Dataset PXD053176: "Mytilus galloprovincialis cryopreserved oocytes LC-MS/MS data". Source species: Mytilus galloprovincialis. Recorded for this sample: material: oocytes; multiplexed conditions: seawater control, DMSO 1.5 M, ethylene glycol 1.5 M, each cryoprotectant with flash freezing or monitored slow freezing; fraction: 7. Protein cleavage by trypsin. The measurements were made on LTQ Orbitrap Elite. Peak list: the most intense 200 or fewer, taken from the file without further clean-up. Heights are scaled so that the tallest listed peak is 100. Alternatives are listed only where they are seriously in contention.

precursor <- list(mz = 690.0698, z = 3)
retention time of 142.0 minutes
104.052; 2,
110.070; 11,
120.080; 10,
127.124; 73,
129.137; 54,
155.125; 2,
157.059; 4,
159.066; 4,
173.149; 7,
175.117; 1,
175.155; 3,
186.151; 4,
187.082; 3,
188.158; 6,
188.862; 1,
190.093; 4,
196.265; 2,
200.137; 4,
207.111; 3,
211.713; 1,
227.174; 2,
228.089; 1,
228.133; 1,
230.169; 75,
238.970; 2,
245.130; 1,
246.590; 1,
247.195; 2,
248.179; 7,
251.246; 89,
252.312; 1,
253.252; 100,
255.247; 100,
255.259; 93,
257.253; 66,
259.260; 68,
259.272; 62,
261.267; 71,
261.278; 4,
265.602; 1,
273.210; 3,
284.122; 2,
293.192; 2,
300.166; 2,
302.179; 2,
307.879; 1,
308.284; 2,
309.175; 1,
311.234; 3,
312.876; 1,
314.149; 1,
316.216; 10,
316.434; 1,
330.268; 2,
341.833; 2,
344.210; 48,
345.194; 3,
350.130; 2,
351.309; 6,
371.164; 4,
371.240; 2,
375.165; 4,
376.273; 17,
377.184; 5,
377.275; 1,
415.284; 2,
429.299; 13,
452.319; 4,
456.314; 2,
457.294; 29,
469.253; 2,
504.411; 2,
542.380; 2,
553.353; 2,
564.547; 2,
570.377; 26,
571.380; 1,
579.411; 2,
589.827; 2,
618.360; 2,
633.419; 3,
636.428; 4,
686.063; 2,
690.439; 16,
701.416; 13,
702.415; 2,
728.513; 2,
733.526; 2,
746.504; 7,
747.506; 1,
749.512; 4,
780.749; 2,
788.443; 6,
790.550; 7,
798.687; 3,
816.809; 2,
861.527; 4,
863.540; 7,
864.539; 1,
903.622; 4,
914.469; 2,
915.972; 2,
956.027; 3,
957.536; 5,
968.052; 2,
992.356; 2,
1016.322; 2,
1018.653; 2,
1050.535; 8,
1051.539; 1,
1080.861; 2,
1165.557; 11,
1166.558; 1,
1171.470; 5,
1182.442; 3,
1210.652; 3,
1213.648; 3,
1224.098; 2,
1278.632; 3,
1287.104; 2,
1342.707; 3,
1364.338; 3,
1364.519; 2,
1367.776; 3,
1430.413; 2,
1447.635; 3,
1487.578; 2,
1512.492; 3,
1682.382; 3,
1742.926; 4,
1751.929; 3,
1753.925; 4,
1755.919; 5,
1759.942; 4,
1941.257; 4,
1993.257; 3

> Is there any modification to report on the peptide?
Yes, a TMT 6/10/11-plex tag on the N-terminus, deamidation on N7, a TMT 6/10/11-plex tag on K11 and a TMT 6/10/11-plex tag on K12.

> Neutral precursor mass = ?
2067.188 Da, i.e. (m/z − 1.00728) × 3.

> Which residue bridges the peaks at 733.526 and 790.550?
The interval measures 57.024 and matches glycine (G), residue mass 57.021.

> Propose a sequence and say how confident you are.
[+229.1629]-NILMSFN[+0.9840]DIGK[+229.1629]K[+229.1629]
Confidence: 98%
Next best: -

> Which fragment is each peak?
104.05 is immonium M, 120.08 is immonium F, 127.12 is tag reporter, 129.14 is tag reporter, 230.17 is cleaved tag, 316.22 is a1, 344.21 is b1, 376.27 is y1, 377.28 is y1 iso1, 429.30 is a2, 452.32 is y4++, 457.29 is b2, 542.38 is a3, 553.35 is b3-NH3, 570.38 is b3, 571.38 is b3 iso1, 701.42 is b4, 702.42 is b4 iso1, 733.53 is y2, 788.44 is b5, 790.55 is y3, 903.62 is y4, 1018.65 is y5, 1050.54 is b7, 1051.54 is b7 iso1, 1165.56 is b8, 1166.56 is b8 iso1, 1278.63 is b9, 1367.78 is y8

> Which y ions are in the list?
y1, y2, y3, y4, y5 and y8.

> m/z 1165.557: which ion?
Peak m/z 1165.557 -> b8: the first 8 residues (NILMSFND), charge 1+.